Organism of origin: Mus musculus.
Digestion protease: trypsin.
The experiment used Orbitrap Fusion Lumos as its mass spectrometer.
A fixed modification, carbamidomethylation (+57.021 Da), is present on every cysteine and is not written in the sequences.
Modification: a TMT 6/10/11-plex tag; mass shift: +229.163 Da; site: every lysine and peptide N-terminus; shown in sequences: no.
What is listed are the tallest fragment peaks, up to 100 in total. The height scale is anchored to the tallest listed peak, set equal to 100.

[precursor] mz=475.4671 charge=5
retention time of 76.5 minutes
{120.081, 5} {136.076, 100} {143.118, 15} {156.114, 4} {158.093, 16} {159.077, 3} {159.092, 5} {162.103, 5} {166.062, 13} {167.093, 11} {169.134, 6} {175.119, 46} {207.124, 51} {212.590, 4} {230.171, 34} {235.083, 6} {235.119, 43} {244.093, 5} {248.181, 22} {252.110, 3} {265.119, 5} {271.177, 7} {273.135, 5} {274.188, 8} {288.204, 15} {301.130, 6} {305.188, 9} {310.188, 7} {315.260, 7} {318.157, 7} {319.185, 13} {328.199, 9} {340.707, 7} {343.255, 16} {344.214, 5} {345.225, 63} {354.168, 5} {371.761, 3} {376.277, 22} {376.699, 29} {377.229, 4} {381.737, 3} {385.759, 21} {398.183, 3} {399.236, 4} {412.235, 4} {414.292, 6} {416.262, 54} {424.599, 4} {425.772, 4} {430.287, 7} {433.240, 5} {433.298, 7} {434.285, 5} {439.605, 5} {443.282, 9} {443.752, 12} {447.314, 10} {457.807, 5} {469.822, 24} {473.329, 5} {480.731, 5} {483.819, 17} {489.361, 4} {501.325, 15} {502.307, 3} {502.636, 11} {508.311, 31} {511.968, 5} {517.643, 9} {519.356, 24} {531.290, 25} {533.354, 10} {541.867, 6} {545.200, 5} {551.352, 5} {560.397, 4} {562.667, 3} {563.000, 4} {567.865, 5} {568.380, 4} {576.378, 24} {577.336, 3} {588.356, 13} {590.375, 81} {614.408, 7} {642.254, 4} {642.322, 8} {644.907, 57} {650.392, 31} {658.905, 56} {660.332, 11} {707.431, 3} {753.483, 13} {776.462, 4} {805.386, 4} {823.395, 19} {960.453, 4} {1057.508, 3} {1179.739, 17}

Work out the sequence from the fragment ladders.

At charge 5+, a precursor m/z of 475.4671 gives a neutral mass of 2372.299 Da.

The y ions, taken from the C-terminus, build up from water plus a proton (19.018):
y1 175.119: +156.101 = R
y2 288.204: +113.085 = L/I
y3 345.225: +57.021 = G
y4 416.262: +71.037 = A
y5 531.290: +115.028 = D
y6 660.332: +129.042 = E
y7 823.395: +163.063 = Y
y8 960.453: +137.058 = H
y9 1057.508: +97.055 = P
Step from the final y ion to the whole peptide (MH+): 1315.80 = a gap (residues unknown)

From a start of one proton (1.007), the b ions read from the N-terminal end:
b1 343.255: +342.248 = L/I with the terminal +229.16
b2 430.287: +87.032 = S
b3 501.325: +71.038 = A
b4 614.408: +113.083 = L/I
b? 1179.739: +565.331 = a gap (residues unknown)

Given the precursor mass, the b ion at 1179.739 and the y ion at 1057.508 break bonds that are 137.07 apart: H

The steps fix LSAL[565.331]HPHYEDAGLR, where a mass stands for residues that they leave open. Each L may be isoleucine.

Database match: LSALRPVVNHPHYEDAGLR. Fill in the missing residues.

RPVVN accounts for the 565.331 gap (calc. 565.334).
Peptide mass: 2372.292 Da (calculated).

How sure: very high, 99%
Ions assigned:
* 136.08 = imm(Y)
* 590.38 = b9^2+
* 345.23 = y3
* 658.91 = b10^2+
* 416.26 = y4
* 207.12 = internal HP-28
* 175.12 = y1
* 235.12 = internal HP
* 230.17 = tag ion
* 650.39 = b10-17^2+
* 531.29 = y5
* 385.76 = b5^2+
* 823.40 = y7
* 483.82 = b7^2+
* 1179.74 = b9
* 158.09 = y1-17
* 343.26 = b1
* 501.33 = b3
* 288.20 = y2
* 753.48 = b5-17
* 660.33 = y6
* 533.35 = b8^2+
* 328.20 = y3-17
* 517.64 = b12^3+
* 642.32 = y6-18
* 614.41 = b4
* 271.18 = y2-17
* 315.26 = a1
* 430.29 = b2
* 301.13 = internal HY
* 244.09 = internal DAG
* 480.73 = y8^2+
* 273.14 = internal HY-28
* 545.20 = internal HYED
* 439.61 = b10^3+
* 473.33 = a3
* 434.29 = b6^2+
* 399.24 = y4-17
* 425.77 = b6-17^2+
* 805.39 = y7-18
* 960.45 = y8
* 642.25 = internal PHYED
* 398.18 = internal PHY
* 252.11 = internal NH
* 707.43 = b11^2+
* 1057.51 = y9
* 159.08 = internal SA